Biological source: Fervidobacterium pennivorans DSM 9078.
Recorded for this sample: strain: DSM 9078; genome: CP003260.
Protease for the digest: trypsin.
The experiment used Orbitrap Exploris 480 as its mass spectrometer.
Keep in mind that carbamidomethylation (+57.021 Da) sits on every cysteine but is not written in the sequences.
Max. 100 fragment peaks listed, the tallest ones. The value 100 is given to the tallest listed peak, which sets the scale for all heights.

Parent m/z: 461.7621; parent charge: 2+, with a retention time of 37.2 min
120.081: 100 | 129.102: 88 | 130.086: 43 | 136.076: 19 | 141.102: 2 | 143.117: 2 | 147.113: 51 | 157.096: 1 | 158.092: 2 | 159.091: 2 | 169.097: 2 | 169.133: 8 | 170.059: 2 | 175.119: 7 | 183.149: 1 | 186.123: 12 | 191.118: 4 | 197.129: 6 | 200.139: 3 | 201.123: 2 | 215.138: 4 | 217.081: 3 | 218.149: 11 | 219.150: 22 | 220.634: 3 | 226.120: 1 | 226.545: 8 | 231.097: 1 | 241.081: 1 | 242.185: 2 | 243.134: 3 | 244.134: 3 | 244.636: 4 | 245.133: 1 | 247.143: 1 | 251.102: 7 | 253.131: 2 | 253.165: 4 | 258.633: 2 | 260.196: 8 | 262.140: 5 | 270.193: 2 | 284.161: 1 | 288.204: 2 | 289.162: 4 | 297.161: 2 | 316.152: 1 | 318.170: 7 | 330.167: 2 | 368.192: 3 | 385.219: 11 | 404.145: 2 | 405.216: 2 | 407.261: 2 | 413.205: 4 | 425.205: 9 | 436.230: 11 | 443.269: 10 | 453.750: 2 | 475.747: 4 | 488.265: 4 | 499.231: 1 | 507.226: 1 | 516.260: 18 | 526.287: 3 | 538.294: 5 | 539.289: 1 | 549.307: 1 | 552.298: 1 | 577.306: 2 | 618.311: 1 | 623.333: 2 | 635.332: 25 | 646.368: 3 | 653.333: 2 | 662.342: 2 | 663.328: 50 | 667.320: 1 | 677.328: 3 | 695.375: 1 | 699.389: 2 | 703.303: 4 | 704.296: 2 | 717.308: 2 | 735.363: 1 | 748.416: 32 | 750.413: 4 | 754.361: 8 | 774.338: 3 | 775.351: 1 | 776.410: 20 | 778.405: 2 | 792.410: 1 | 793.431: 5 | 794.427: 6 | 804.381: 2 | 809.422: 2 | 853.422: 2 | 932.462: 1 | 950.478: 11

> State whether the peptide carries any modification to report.
None.

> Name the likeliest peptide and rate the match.
IRDMFLK, probability 99%

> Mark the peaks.
147.113	y1
260.196	y2
407.261	y3
653.333	y5
405.216	y6++
270.193	b2
385.219	b3
516.260	b4
258.633	b4++
663.328	b5
776.410	b6
129.102	y1-H2O
130.086	y1-NH3
242.185	y2-H2O
792.410	y6-NH3
253.165	b2-NH3
368.192	b3-NH3
499.231	b4-NH3
488.265	a4
635.332	a5
748.416	a6
507.226	internal-DMFL
120.081	imm. F

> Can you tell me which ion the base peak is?
m/z 120.081, ion imm. F, the immonium ion of phenylalanine.

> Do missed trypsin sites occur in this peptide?
Yes, 1; the enzyme did not cut after R2.